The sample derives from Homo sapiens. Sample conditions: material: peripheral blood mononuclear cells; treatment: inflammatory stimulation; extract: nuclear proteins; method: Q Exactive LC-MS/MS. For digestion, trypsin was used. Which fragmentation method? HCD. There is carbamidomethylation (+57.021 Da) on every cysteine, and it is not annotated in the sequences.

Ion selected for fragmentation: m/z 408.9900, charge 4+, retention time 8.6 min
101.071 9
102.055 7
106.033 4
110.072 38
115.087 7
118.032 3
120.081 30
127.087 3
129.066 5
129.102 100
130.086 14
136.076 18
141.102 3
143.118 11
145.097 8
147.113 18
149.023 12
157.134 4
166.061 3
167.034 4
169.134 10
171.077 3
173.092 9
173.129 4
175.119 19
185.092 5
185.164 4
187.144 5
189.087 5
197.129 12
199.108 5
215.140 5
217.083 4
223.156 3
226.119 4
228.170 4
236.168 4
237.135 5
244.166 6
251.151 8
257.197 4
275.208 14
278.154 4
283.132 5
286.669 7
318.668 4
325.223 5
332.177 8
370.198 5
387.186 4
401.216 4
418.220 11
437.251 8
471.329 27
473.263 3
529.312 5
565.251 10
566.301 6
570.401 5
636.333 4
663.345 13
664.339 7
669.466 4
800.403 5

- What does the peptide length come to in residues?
  The peptide has 14 residues.

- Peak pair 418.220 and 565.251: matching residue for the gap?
  The step is 147.031; methionine (M) with oxidation has residue mass 147.035 and matches it.

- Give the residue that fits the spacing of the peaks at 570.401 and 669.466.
  The step is 99.065; valine (V) has residue mass 99.068 and matches it.

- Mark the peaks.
  147.113 (y1) | 275.208 (y2) | 471.329 (y4) | 236.168 (y4 2+) | 570.401 (y5) | 669.466 (y6) | 418.220 (b3) | 565.251 (b4) | 283.132 (b4 2+) | 129.102 (y1-H2O) | 130.086 (y1-NH3) | 257.197 (y2-H2O) | 325.223 (internal PVK) | 101.071 (imm Q) | 120.081 (imm F)

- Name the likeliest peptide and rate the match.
  FRNM(+15.99)VQTAVVPVKK
Reliability: 0.90